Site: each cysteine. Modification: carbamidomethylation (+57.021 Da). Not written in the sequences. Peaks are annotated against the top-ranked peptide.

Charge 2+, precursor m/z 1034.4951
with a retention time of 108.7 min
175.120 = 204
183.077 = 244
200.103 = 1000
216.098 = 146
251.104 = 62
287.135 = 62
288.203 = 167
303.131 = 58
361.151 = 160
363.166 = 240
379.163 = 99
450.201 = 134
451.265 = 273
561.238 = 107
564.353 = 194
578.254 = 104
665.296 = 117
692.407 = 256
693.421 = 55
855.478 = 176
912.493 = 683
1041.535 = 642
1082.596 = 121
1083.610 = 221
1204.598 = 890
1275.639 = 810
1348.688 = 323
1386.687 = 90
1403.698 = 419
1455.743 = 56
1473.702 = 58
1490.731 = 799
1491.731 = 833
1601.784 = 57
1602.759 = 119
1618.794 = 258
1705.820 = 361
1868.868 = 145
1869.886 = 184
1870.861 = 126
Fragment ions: 175.120 is y1 +R; 288.203 is y2 +L; 451.265 is y3 +Y; 564.353 is y4 +L; 692.407 is y5 +Q; 855.478 is y6 +Y; 912.493 is y7 +G; 1041.535 is y8 +E; 1204.598 is y9 +Y; 1275.639 is y10 +A; 1403.698 is y11 +Q; 1490.731 is y12 +S; 1618.794 is y13 +Q; 1705.820 is y14 +S; 1868.868 is y15 +Y; 200.103 is b2 +AQ; 363.166 is b3 +Y; 450.201 is b4 +S; 578.254 is b5 +Q; 665.296 is b6 +S; 1386.687 is y11-NH3; 1473.702 is y12-NH3; 1601.784 is y13-NH3; 183.077 is b2-NH3; 561.238 is b5-NH3; 216.098 is internal SQ; 251.104 is internal YS; 287.135 is internal SQA; 303.131 is internal SQS; 361.151 is internal QYS-H2O; 379.163 is internal QYS; 1491.731 is y12 isotope; 1869.886 is y15 isotope
Peptide: AQYSQSQAYEGYQLYLR (prob. 99%)
Modified residues: none | Calculated mass: 2066.9698 Da | Cleavages seen: 15 of 16 | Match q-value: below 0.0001 | Observed mass: 2066.976 Da | Stretches of unproven order: A1-Q2

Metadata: Sample conditions: organism: Bdellovibrio bacteriovorus; material: cells; extract: whole cell extract; method: Q Exactive, HCD, 120 min gradient. Protein cleavage by trypsin. Fragmentation mode: HCD.